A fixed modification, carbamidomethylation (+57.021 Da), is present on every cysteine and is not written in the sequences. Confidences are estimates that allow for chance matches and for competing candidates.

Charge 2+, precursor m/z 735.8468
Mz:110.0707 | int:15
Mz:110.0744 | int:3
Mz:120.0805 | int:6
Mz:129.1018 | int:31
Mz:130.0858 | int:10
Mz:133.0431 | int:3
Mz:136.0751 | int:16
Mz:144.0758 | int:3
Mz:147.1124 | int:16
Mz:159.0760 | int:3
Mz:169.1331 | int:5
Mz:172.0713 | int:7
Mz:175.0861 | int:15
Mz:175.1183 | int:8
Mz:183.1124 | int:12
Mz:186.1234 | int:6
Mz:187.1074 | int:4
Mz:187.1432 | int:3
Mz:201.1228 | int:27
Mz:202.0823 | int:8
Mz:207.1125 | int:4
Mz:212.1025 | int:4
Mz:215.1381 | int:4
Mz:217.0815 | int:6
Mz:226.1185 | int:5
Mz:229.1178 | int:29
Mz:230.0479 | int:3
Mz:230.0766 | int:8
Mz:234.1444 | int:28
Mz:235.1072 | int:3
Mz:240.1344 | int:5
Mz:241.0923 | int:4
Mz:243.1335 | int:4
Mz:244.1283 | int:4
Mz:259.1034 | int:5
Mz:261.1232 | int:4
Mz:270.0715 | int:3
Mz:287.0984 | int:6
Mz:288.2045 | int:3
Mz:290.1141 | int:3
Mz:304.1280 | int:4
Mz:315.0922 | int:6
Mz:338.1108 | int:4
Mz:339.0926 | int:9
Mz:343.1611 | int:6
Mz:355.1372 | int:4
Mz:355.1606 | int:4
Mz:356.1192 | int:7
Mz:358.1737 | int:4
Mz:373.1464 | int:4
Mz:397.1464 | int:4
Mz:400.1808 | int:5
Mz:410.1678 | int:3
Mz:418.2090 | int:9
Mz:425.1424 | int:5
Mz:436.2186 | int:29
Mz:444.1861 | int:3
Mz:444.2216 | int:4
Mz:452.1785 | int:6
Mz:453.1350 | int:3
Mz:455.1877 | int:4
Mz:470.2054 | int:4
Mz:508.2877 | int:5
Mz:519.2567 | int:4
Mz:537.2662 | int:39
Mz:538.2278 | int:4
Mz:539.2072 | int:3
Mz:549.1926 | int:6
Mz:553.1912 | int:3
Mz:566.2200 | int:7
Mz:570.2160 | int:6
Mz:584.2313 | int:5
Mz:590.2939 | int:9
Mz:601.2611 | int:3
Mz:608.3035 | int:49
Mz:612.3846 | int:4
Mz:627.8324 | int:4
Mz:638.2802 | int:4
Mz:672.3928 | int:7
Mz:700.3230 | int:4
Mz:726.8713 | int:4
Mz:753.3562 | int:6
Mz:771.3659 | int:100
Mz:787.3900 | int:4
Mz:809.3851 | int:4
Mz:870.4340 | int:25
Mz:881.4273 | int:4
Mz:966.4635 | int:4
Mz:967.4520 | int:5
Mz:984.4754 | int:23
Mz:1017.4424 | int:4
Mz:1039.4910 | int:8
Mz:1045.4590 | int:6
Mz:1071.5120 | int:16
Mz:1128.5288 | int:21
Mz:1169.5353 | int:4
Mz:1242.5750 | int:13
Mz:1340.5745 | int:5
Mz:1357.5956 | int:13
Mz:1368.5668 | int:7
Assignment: LDNGSNVYATW(ox)SK - 0.90
Modified residues: oxidation on W11
Molecular formula: C64H95N17O23
Theoretical neutral mass: 1469.6787 Da
Precursor mass error: +0.3 ppm
Backbone bonds with an ion: 12 of 12
Neutral mass: 1469.679 Da
Labelled peaks:
129.1018,y1-H2O
130.0858,y1-NH3
136.0751,immonium Y
144.0758,int. NG-CO
147.1124,y1
172.0713,int. NG
201.1228,a2
202.0823,int. SN
207.1125,int. YA-CO
229.1178,b2
230.0766,int. DN
234.1444,y2
235.1072,int. YA
241.0923,int. NGS-H2O
259.1034,int. NGS
287.0984,int. DNG
290.1141,int. W(ox)S
304.1280,int. TW(ox)
343.1611,b3
358.1737,int. GSNV
373.1464,int. NGSN
400.1808,b4
418.2090,y3-H2O
436.2186,y3
519.2567,y4-H2O
537.2662,y4
538.2278,int. YATW(ox)
584.2313,b6-NH3
590.2939,y5-H2O
601.2611,b6
608.3035,y5
700.3230,b7
753.3562,y6-H2O
771.3659,y6
870.4340,y7
966.4635,y8-H2O
967.4520,y8-NH3
984.4754,y8
1071.5120,y9
1128.5288,y10
1242.5750,y11
1340.5745,y12-NH3
1357.5956,y12

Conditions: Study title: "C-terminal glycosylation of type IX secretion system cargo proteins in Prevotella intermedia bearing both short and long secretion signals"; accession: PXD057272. The sample analysed here came from Prevotella intermedia ATCC 25611 = DSM 20706. Protease for the digest: trypsin. Run on Orbitrap Fusion Lumos.